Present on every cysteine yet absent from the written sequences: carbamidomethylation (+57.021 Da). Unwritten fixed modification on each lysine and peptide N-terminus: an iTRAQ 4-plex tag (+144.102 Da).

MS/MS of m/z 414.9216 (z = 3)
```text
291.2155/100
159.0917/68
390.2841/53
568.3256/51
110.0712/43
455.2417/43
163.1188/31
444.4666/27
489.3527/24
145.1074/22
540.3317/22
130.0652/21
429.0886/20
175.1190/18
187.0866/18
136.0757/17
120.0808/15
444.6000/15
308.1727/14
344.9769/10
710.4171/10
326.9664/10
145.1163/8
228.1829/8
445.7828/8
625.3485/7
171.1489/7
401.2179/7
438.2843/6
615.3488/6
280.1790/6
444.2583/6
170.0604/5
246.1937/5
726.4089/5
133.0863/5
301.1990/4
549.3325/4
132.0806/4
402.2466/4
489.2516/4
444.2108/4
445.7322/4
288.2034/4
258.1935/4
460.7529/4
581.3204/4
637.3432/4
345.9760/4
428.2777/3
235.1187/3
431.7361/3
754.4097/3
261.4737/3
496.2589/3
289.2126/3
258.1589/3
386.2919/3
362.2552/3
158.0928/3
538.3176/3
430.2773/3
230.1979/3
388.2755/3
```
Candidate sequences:
1) YFLWVVK: 98%
Mods: only the fixed ones
Bond coverage: 6 of 6
Protein match: Growth factor receptor-bound protein 2 (GRB2, P62993)
Precursor neutral mass: 1241.743 Da
Peak labels: [(291.22, "y1"), (390.28, "y2"), (489.35, "y3"), (308.17, "b1"), (455.24, "b2"), (568.33, "b3"), (754.41, "b4"), (280.18, "a1"), (540.33, "a3"), (726.41, "a4"), (120.08, "F immonium"), (136.08, "Y immonium"), (159.09, "W immonium")]

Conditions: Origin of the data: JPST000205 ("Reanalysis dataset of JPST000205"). The sample was obtained from Homo sapiens. Quantitative proteomics comparing a metastatic clone of the colorectal cancer cell line HCT116 with its non-metastatic parent clone. Samples were iTRAQ 4-plex labelled (metastatic: 116/117. The sample: strain: HCT116; material: cells; health: colorectal cancer; itraq mix: metastatic clone (116, 117) vs non-metastatic parent clone (114, 115). The digest was prepared with trypsin. Instrument for these spectra: LTQ Orbitrap Velos.